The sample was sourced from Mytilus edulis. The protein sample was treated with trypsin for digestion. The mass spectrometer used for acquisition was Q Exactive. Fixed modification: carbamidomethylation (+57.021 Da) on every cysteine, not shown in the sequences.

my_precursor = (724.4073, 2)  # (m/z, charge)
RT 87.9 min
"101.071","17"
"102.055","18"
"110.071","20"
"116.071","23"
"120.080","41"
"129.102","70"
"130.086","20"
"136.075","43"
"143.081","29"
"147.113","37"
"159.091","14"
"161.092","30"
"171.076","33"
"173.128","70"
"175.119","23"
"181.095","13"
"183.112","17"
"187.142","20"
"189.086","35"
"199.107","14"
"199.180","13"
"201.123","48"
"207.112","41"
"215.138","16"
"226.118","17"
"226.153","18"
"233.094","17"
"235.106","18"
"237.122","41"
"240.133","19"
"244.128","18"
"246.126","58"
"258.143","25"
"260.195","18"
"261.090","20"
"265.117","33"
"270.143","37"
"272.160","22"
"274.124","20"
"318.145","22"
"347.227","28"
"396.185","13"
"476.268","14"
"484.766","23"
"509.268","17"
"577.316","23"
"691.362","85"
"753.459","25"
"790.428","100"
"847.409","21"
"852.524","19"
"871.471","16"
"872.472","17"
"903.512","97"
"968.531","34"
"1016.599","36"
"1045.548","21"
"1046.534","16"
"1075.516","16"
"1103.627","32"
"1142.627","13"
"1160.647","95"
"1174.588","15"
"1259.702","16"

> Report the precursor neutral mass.
1446.800 Da = 2 × (m/z − 1.00728).

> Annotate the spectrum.
y7: 790.428
y8: 903.512
y11: 1160.647
y6: 691.362
y1-H2O: 129.102
b3-H2O: 270.143
y1: 147.113
y9: 1016.599
b2: 189.086
b2-H2O: 171.076
y10: 1103.627
a2: 161.092
y3: 347.227
TVG internal: 258.143
y5: 577.316
y1-NH3: 130.086
TVG-H2O internal: 240.133
immonium E: 102.055
VGS internal: 244.128
y2: 260.195
VGS-H2O internal: 226.118
y4: 476.268

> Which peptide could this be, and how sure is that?
1. STVGSLLVNTESLK | near certain, 99%